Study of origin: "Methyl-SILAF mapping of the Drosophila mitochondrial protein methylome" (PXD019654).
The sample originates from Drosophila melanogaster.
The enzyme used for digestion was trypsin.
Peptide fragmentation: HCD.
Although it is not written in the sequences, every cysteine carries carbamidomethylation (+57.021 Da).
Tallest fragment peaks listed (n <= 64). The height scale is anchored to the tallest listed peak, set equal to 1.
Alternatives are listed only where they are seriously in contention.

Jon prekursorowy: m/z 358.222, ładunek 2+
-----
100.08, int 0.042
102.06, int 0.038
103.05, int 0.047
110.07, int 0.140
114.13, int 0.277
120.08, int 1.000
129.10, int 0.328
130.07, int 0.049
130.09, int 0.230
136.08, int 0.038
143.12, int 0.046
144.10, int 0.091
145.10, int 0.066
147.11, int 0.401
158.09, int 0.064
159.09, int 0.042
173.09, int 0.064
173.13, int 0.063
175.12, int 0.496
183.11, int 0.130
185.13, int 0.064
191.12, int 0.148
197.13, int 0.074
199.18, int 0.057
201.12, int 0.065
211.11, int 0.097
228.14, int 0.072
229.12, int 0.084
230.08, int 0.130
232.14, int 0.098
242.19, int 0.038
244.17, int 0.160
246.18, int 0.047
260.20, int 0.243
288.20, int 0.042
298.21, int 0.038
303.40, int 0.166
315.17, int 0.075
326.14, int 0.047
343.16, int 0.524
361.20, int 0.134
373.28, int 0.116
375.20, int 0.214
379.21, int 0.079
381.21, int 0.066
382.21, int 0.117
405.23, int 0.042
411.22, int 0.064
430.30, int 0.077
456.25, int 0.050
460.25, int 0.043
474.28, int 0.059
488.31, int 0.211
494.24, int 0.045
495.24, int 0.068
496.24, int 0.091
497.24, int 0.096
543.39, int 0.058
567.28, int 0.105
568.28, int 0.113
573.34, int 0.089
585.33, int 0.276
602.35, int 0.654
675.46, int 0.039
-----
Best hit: DGIGLIK
Certainty: very strong
Alternative assignments: n/a
Chemical formula: C32H58N8O10; Calculated monoisotopic mass: 714.4276 Da; Share of listed intensity explained: 24%; Precursor neutral mass: 714.429 Da; Order not shown by the fragments: D1-G2
Labelled peaks:
129.10 y1-H2O
130.09 y1-NH3
147.11 y1
242.19 y2-H2O
260.20 y2
315.17 a4
343.16 b4
373.28 y3
430.30 y4
456.25 b5
543.39 y5